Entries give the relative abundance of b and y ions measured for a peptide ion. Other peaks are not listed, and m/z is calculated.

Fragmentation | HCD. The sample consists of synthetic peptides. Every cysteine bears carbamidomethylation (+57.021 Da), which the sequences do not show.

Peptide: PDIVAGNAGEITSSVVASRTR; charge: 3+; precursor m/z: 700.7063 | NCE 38
[
175.119;8 = y1
213.087;100 = b2
276.167;3 = y2
326.171;42 = b3
425.239;5 = b4
481.773;2 = y9^2
532.296;3 = y10^2
588.838;9 = y11^2
590.337;3 = y5
681.870;12 = y13^2
689.405;3 = y6
717.389;10 = y14^2
774.410;8 = y15^2
802.921;39 = y16^2
838.440;67 = y17^2
875.506;3 = y8
887.974;34 = y18^2
944.516;12 = y19^2
962.538;5 = y9
1002.029;9 = y20^2
1063.585;7 = y10
1176.670;2 = y11
]

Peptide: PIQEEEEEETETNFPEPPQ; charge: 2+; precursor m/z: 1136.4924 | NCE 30
[
147.076;3 = y1
244.129;23 = y2
339.203;4 = b3
341.182;100 = y3
468.245;3 = b4
567.277;8 = y5
597.288;4 = b5
714.346;3 = y6
726.330;4 = b6
855.373;4 = b7
984.416;4 = b8
1113.458;4 = b9
1214.506;2 = b10
1705.708;1 = b14
]

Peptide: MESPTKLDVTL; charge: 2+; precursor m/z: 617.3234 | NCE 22
[
132.102;19 = y1
233.150;83 = y2
261.090;89 = b2
332.218;4 = y3
348.122;43 = b3
443.766;11 = y8^2
447.245;2 = y4
451.718;2 = b8^2
487.282;35 = y9^2
501.252;13 = b9^2
546.223;3 = b5
551.776;71 = b10^2
560.329;2 = y5
674.318;3 = b6
688.424;3 = y6
787.402;5 = b7
789.472;4 = y7
886.524;59 = y8
902.429;11 = b8
973.556;100 = y9
1001.497;87 = b9
1102.545;34 = b10
]

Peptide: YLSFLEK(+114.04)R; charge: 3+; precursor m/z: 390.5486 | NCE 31
[
175.119;20 = y1
277.155;20 = b2
364.187;10 = b3
403.730;4 = y5^2
417.257;45 = y2
511.255;6 = b4
546.299;74 = y3
624.339;2 = b5
659.383;100 = y4
806.452;17 = y5
893.484;17 = y6
]

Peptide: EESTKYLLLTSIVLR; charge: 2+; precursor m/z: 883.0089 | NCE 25
[
175.119;15 = y1
259.092;2 = b2
288.203;4 = y2
387.271;12 = y3
447.172;14 = b4
500.355;9 = y4
575.267;24 = b5
587.388;27 = y5
659.926;17 = y11^2
688.435;58 = y6
710.450;12 = y12^2
738.330;33 = b6
753.966;52 = y13^2
801.519;67 = y7
818.488;26 = y14^2
851.415;40 = b7
914.603;69 = y8
964.499;36 = b8
1027.687;69 = y9
1077.583;36 = b9
1178.630;11 = b10
1190.751;100 = y10
1265.662;3 = b11
1318.846;11 = y11
1590.899;3 = b14
]

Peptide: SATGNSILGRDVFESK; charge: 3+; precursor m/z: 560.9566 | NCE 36
[
147.113;37 = y1
159.076;66 = b2
234.145;100 = y2
260.124;6 = b3
363.187;14 = y3
469.241;17 = y8^2
479.259;1 = b10^2
510.256;16 = y4
525.783;32 = y9^2
582.325;16 = y10^2
609.324;10 = y5
625.841;29 = y11^2
682.862;24 = y12^2
711.373;53 = y13^2
761.897;40 = y14^2
767.878;2 = b15^2
797.415;2 = y15^2
880.452;2 = y7
937.474;27 = y8
1050.558;33 = y9
1163.642;9 = y10
1250.674;8 = y11
]

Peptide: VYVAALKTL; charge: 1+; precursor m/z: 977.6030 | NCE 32
[
233.150;10 = y2
263.139;100 = b2
361.245;41 = y3
362.207;66 = b3
433.245;60 = b4
474.329;11 = y4
504.282;72 = b5
545.366;8 = y5
616.403;7 = y6
617.366;19 = b6
846.508;29 = b8
]

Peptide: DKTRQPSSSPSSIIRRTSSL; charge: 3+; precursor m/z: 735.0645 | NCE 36
[
244.129;25 = b2
501.278;50 = b4
629.337;25 = b5
787.928;100 = y15^2
851.958;25 = y16^2
]

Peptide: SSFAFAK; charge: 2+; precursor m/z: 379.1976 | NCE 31
[
147.113;56 = y1
175.071;42 = b2
218.150;100 = y2
292.166;4 = y5^2
322.140;1 = b3
365.218;72 = y3
393.177;1 = b4
436.255;96 = y4
583.324;65 = y5
670.356;24 = y6
]

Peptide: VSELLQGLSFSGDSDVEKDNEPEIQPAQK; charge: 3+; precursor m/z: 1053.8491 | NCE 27
[
187.108;9 = b2
275.171;4 = y2
316.150;30 = b3
346.208;2 = y3
429.234;32 = b4
443.261;77 = y4
455.753;4 = y8^2
542.318;24 = b5
571.320;15 = y5
670.377;18 = b6
684.404;6 = y6
698.857;4 = y12^2
727.398;10 = b7
763.378;4 = y13^2
812.912;3 = y14^2
813.446;4 = y7
840.483;11 = b8
870.426;2 = y15^2
910.499;41 = y8
913.942;12 = y16^2
927.515;2 = b9
971.455;2 = y17^2
999.966;17 = y18^2
1039.542;5 = y9
1043.482;30 = y19^2
1117.016;35 = y20^2
1125.524;5 = b21^2
1153.585;6 = y10
1160.532;72 = y21^2
1217.074;25 = y22^2
1245.585;100 = y23^2
1268.612;9 = y11
1295.114;2 = b24^2
1309.615;42 = y24^2
1366.156;27 = y25^2
1396.707;4 = y12
1487.220;2 = y27^2
1525.749;3 = y13
1624.818;3 = y14
1826.877;3 = y16
]

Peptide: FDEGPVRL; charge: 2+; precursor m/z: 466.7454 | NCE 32
[
132.102;8 = y1
242.666;6 = y4^2
263.103;47 = b2
271.176;4 = y5^2
288.203;17 = y2
387.271;4 = y3
392.145;3 = b3
401.198;2 = b7^2
484.324;34 = y4
541.346;99 = y5
670.388;100 = y6
785.415;83 = y7
]

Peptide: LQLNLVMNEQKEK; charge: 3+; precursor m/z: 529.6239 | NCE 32
[
147.113;15 = y1
242.150;83 = b2
276.155;9 = y2
355.234;6 = b3
388.201;4 = y6^2
404.250;12 = y3
453.721;18 = y7^2
469.277;16 = b4
503.255;19 = y8^2
532.309;14 = y4
559.797;26 = y9^2
582.361;16 = b5
616.819;34 = y10^2
661.352;13 = y5
673.361;87 = y11^2
681.429;3 = b6
737.390;17 = y12^2
775.394;44 = y6
906.435;100 = y7
1005.503;50 = y8
1118.587;17 = y9
1232.630;8 = y10
]

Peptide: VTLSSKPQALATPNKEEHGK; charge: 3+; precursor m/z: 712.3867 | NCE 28
[
147.113;7 = y1
201.123;42 = b2
204.134;14 = y2
341.193;12 = y3
401.239;3 = b4
456.761;3 = b9^2
469.738;38 = y8^2
470.236;21 = y4
513.303;7 = b10^2
520.262;12 = y9^2
555.781;3 = y10^2
599.278;3 = y5
647.841;3 = y12^2
727.373;6 = y6
760.397;52 = y14^2
824.444;14 = y15^2
833.462;6 = b16^2
841.416;3 = y7
867.960;21 = y16^2
897.983;7 = b17^2
911.476;75 = y17^2
938.469;59 = y8
968.018;100 = y18^2
1018.542;25 = y19^2
1025.599;3 = b10
1039.517;14 = y9
1096.636;7 = b11
1110.554;17 = y10
1197.684;3 = b12
1519.786;2 = y14
]

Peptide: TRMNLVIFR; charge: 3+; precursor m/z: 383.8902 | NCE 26
[
175.119;16 = y1
218.139;3 = y3^2
252.123;3 = b4^2
258.156;2 = b2
308.665;2 = b5^2
322.187;20 = y2
389.197;2 = b3
435.271;100 = y3
503.239;47 = b4
534.340;24 = y4
616.324;61 = b5
647.424;1 = y5
715.392;7 = b6
]